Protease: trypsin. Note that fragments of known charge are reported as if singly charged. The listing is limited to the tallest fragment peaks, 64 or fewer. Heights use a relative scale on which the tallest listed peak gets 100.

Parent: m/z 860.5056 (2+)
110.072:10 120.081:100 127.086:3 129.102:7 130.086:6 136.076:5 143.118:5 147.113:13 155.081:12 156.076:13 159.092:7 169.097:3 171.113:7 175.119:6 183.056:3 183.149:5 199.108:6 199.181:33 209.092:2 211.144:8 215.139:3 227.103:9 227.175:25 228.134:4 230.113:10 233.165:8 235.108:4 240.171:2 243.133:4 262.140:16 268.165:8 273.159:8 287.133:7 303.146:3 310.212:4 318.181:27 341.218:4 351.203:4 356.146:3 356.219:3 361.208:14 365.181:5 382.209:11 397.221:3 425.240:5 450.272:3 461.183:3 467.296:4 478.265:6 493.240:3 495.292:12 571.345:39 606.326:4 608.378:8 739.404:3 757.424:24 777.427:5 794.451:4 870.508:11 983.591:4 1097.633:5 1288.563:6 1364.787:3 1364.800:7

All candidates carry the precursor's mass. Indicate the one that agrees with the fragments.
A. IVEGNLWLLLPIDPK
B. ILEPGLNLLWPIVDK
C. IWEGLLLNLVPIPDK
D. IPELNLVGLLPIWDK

ILEPGLNLLWPIVDK, option B. Matched fragment ions of the b and y series: 1 for A, 11 for B, 2 for C and 3 for D.

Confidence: 99%
What each peak is: 129.102 [y(1)-H2O], 130.086 [y(1)-NH3], 147.113 [y(1)], 159.092 [Imm-W], 199.181 [a(2)], 227.175 [b(2)], 262.140 [y(2)], 268.165 [PGL internal], 310.212 [PIV internal], 341.218 [LNL internal], 356.219 [b(3)], 361.208 [y(3)], 382.209 [PGLN internal], 397.221 [LWP internal], 425.240 [PIVD internal], 495.292 [PGLNL internal], 571.345 [y(5)], 608.378 [PGLNLL internal], 757.424 [y(6)], 870.508 [y(7)], 983.591 [y(8)], 1097.633 [y(9)], 1364.800 [y(12)]